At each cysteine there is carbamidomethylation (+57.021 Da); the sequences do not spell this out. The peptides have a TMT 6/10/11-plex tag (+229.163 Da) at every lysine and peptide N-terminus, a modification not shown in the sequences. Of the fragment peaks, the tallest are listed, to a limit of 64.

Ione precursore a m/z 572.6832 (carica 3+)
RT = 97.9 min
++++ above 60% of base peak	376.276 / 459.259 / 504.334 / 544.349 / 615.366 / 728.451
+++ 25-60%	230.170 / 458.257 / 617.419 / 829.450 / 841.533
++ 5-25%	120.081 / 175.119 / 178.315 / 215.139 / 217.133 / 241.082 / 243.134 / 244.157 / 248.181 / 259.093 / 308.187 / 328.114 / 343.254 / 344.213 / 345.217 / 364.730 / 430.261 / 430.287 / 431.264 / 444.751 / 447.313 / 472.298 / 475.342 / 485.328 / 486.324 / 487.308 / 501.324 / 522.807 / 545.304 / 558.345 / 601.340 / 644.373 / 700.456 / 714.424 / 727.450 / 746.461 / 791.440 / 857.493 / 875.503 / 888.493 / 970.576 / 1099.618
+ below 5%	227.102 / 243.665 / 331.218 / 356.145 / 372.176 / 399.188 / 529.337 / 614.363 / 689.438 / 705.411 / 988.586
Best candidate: TVQGLIEELQK - 99%
Molecular formula: C71[13C]8H136N16[15N]2O23
Theoretical neutral mass: 1715.0235 Da
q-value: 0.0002
Assigned peaks:
215.139 int(IE-CO)
230.170 cleaved tag
241.082 int(EE-H2O)
243.134 int(IE)
244.157 y(2)-NH3++
259.093 int(EE)
331.218 b(1)
364.730 y(4)-H2O++
372.176 int(IEE)
376.276 y(1)
430.287 b(2)
486.324 y(2)-H2O
487.308 y(2)-NH3
504.334 y(2)
558.345 b(3)
615.366 b(4)
617.419 y(3)
700.456 a(5)
728.451 b(5)
746.461 y(4)
841.533 b(6)
857.493 y(5)-H2O
875.503 y(5)
970.576 b(7)
988.586 y(6)
1099.618 b(8)

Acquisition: Organism: Arabidopsis thaliana. The sample: strain: Col-4; material: seedlings; genotype: wild type; medium: half-strength Murashige and Skoog, 1% sucrose, agar; fraction: 5. Proteolysis: trypsin. The measurements used Orbitrap Fusion Lumos as the mass spectrometer and HCD for fragmentation.